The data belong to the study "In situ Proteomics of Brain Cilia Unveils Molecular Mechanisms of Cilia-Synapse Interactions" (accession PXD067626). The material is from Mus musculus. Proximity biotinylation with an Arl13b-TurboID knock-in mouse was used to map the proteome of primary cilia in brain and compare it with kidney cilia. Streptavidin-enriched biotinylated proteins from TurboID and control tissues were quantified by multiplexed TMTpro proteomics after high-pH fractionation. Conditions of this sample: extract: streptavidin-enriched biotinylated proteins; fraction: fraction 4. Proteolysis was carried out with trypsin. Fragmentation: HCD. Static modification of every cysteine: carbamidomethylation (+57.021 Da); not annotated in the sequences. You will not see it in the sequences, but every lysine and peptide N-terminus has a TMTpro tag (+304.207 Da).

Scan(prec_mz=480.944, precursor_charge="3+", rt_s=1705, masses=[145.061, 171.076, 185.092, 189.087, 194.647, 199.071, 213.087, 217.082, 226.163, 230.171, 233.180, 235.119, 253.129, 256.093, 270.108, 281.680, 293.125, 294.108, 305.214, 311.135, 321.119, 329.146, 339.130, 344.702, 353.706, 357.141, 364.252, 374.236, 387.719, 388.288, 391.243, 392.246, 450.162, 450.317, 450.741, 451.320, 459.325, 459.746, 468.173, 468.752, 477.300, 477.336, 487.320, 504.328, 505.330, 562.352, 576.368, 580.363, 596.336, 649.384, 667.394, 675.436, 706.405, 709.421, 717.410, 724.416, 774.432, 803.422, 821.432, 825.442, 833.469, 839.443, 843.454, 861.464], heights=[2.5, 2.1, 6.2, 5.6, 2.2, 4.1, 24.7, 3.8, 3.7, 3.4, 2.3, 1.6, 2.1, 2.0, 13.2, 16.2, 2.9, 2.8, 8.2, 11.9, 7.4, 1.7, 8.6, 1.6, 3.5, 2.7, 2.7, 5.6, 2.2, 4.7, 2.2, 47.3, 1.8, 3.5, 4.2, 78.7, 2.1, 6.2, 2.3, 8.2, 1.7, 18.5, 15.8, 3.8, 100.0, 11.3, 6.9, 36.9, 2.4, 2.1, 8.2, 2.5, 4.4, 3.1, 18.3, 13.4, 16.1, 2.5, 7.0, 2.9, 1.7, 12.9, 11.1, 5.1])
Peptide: SIPDGSEK - high, 99%
Mods: only the fixed ones
Formula: C50[13C]14H107N11[15N]4O21
Intensity explained: 83%
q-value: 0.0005
From protein: Hexokinase-1 (Hk1, P17710)
Residues: 126-133
Species: Mus musculus
Order not shown by the fragments: none
Fragment ions:
145.061 → int(GS)
185.092 → int(PD-CO)
189.087 → int(SE-CO)
199.071 → int(SE-H2O)
213.087 → int(PD)
217.082 → int(SE)
226.163 → y1++
270.108 → int(PDG)
281.680 → y2-H2O++
305.214 → tag ion
353.706 → y4-H2O++
357.141 → int(PDGS)
364.252 → a1+
392.246 → b1+
451.320 → y1+
459.746 → y6-H2O++
468.752 → y6++
477.336 → a2+
487.320 → b2-H2O+
505.330 → b2+
562.352 → y2-H2O+
580.363 → y2+
649.384 → y3-H2O+
667.394 → y3+
706.405 → y4-H2O+
717.410 → b4+
724.416 → y4+
774.432 → b5+
821.432 → y5-H2O+
833.469 → a6+
839.443 → y5+
843.454 → b6-H2O+
861.464 → b6+